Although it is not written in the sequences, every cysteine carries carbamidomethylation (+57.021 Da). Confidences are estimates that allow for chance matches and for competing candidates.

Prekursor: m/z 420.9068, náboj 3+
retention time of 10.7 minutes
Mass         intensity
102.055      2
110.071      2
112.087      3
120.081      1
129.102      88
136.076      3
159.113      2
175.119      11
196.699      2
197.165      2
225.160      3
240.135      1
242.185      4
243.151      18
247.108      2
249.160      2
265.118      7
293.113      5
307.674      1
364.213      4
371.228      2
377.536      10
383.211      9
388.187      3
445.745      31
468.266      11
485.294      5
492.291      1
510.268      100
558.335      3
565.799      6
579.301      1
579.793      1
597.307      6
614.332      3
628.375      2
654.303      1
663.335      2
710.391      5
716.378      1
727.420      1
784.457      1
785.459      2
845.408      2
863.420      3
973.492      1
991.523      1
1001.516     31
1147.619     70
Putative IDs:
#1 LKEYLEGPRR	0.99
Molecular formula: C56H93N17O16
Mass error: -0.0 ppm
Intensity explained: 71%
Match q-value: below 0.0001
Source protein: Glutathione S-transferase (SMACR_12864, A0A8S8ZIX0)
Protein positions: 307-316
Species: Sordaria macrospora
Residues whose order the peaks leave open: G7-R9
Peak identities: 102.055 immonium E | 112.087 immonium R-NH3 | 136.076 immonium Y | 175.119 y1 | 225.160 b2-NH3 | 242.185 b2 | 243.151 y4++ | 265.118 int EY-CO | 293.113 int EY | 307.674 y5++ | 364.213 y6++ | 371.228 b3 | 383.211 y9+++ | 445.745 y7++ | 468.266 y4-NH3 | 485.294 y4 | 510.268 y8++ | 565.799 y9-NH3++ | 597.307 y5-NH3 | 614.332 y5 | 710.391 y6-NH3 | 727.420 y6 | 1001.516 y8-H2O | 1147.619 y9

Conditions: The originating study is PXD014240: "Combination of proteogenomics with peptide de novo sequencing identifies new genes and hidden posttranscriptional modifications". Source organism: Sordaria macrospora. Sample conditions: strain: R19027 (wild type); genotype: wild type; genome: PRJNA391581; material: mycelium; time: 7 days; medium: BMM liquid medium; method: trypsin digestion, pH 8. Cleaved with trypsin.